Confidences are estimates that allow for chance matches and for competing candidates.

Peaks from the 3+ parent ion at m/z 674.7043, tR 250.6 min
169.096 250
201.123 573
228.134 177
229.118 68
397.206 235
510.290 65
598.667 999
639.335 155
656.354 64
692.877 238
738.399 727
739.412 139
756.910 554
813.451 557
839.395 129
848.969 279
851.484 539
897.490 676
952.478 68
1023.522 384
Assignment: DLPALQEQVEAIIAEARR (0.90)
Mods: none | Protein: Regulatory protease (pmbA, Q88PA8) | Residues: 15-32 | Species: Pseudomonas putida
Ion assignments: 169.096 is internal-PA, 201.123 is a2, 229.118 is b2, 397.206 is b4, 510.290 is b5, 598.667 is y16 3+, 692.877 is y12 2+, 756.910 is y13 2+, 813.451 is y14 2+, 848.969 is y15 2+, 897.490 is y16 2+
Probably mixed in: GLGVALFDMLEGK, 2+, precursor 675.36. Ions: 228.134 is b3, 839.395 is y7, 952.478 is y8, 1023.522 is y9

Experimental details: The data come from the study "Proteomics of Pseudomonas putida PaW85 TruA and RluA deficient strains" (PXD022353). Organism(s): Pseudomonas putida KT2440. Digestion protease: trypsin. Data were collected on LTQ Orbitrap XL.